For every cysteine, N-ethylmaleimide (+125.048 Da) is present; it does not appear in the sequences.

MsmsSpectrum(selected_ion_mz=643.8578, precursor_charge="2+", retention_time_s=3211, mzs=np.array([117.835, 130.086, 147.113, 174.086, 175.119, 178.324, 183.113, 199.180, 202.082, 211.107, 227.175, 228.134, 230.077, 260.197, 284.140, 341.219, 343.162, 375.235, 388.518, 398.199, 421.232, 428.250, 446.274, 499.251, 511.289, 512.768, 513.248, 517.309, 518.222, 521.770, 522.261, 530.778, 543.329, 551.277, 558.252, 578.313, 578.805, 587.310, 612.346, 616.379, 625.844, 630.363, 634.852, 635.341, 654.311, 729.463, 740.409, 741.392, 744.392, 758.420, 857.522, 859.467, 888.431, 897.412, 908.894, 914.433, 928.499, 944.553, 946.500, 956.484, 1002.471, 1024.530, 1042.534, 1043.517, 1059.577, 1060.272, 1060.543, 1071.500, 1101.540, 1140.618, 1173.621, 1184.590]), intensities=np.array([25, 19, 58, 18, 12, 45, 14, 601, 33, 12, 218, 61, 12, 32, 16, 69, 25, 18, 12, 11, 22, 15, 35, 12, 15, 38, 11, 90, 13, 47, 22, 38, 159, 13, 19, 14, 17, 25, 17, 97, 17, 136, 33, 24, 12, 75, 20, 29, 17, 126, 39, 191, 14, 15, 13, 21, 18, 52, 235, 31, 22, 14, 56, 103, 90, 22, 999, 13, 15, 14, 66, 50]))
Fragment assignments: 147.113 = y_1+ | 260.197 = y_2+ | 446.274 = y_3+ | 543.329 = y_4+ | 630.363 = y_5+ | 758.420 = y_6+ | 859.467 = y_7+ | 946.500 = y_8+ | 1060.543 = y_9+ | 530.778 = y_9++ | 1173.621 = y_10+ | 227.175 = b_2+ | 341.219 = b_3+ | 428.250 = b_4+ | 744.392 = b_7+ | 130.086 = y_1-NH3+ | 612.346 = y_5-H2O+ | 740.409 = y_6-H2O+ | 741.392 = y_6-NH3+ | 421.232 = y_7-H2O++ | 1042.534 = y_9-H2O+ | 1043.517 = y_9-NH3+ | 521.770 = y_9-H2O++ | 522.261 = y_9-NH3++ | 578.313 = y_10-H2O++ | 578.805 = y_10-NH3++ | 511.289 = b_5-H2O+ | 199.180 = a_2+ | 634.852 = prec-H2O++ | 635.341 = prec-NH3++ | 174.086 = int. NS-CO | 202.082 = int. NS | 228.134 = int. IN | 284.140 = int. PW
ID: LINSTQSPWLK (very high, 99%)
PTMs: none
Elemental formula: C59H95N15O17
Mass error: -1.5 ppm
Intensity explained: 77%
Cleavages seen: 10 of 10

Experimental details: Species listed for the study: Yarrowia lipolytica and Rhodotorula toruloides. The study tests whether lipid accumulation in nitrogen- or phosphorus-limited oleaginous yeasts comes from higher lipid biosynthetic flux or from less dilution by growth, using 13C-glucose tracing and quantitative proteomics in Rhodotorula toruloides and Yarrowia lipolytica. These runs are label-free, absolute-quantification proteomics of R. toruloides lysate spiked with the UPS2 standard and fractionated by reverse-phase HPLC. Sample conditions: strain: IFO0880; material: cells; method: label-free data-dependent acquisition, Orbitrap Fusion Lumos. Enzyme: trypsin. Fragmentation | HCD.